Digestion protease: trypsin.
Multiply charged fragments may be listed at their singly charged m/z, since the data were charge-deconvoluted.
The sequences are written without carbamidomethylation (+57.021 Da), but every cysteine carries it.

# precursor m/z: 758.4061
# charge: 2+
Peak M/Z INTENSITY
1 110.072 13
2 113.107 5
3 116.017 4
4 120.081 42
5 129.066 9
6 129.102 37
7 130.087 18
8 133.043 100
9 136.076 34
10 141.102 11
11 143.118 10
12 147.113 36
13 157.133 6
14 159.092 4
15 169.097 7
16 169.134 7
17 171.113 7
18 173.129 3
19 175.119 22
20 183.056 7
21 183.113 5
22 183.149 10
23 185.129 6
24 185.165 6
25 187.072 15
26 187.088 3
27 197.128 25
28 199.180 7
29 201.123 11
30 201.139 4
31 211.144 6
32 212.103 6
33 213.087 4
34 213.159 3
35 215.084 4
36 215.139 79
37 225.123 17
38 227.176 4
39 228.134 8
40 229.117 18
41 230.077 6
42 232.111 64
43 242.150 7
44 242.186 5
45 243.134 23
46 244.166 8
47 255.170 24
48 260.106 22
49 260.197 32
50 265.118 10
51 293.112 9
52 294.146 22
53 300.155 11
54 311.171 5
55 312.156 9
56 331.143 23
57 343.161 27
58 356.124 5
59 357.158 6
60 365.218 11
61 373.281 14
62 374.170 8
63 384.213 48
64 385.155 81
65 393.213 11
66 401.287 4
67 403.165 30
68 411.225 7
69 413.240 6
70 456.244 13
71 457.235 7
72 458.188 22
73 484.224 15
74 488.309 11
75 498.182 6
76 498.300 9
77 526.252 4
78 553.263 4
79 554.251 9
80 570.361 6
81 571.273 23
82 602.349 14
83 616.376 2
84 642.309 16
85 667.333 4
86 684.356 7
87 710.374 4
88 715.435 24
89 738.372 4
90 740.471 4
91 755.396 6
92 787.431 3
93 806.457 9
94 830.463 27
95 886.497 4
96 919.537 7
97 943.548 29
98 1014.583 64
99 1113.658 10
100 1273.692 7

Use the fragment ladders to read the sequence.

Precursor neutral mass is 1514.798 Da (m/z 758.4061, charge state 2+).

y series, read from the C-terminus, starting from water plus a proton (19.018):
y1 147.113: +128.095 = K
y2 260.197: +113.084 = L/I
y3 373.281: +113.084 = L/I
y4 488.309: +115.028 = D
y5 602.349: +114.040 = N
y6 715.435: +113.086 = L/I
y7 830.463: +115.028 = D
y8 943.548: +113.085 = L/I
y9 1014.583: +71.035 = A
y10 1113.658: +99.075 = V
y11 1273.692: +160.034 = C(+57.02)
Mass difference, last y ion to MH+: 242.11 = perhaps E + L/I, or N + Q (order unknown)

b ladder from the N-terminus, baseline proton = 1.007:
b2 243.134: +242.127 = perhaps E + L/I, or K + N (order unknown)
b3 403.165: +160.031 = C(+57.02)

So far the sequence reads {242.127}CVALDLNDLLK, with masses in place of the unread parts. L stands for leucine or isoleucine, which have the same mass.

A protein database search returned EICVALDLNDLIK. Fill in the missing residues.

242.127 = EI (calculated 242.127)
Whole peptide: calculated 1514.801 Da, measured 1514.798.

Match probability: 0.99
Peak assignments: y(1)-H2O+ at 129.102 | y(1)-NH3+ at 130.087 | immonium C(cam) at 133.043 | y(1)+ at 147.113 | a(2)+ at 215.139 | b(2)-H2O+ at 225.123 | y(2)-H2O+ at 242.186 | b(2)+ at 243.134 | y(2)+ at 260.197 | internal ALD at 300.155 | internal CVA at 331.143 | internal DLN at 343.161 | y(3)+ at 373.281 | b(3)-H2O+ at 385.155 | b(3)+ at 403.165 | internal ALDL at 413.240 | internal LDLN at 456.244 | internal DLND at 458.188 | b(4)-H2O+ at 484.224 | y(4)+ at 488.309 | y(5)+ at 602.349 | y(6)+ at 715.435 | y(7)+ at 830.463 | y(8)+ at 943.548 | y(9)+ at 1014.583 | y(10)+ at 1113.658 | y(11)+ at 1273.692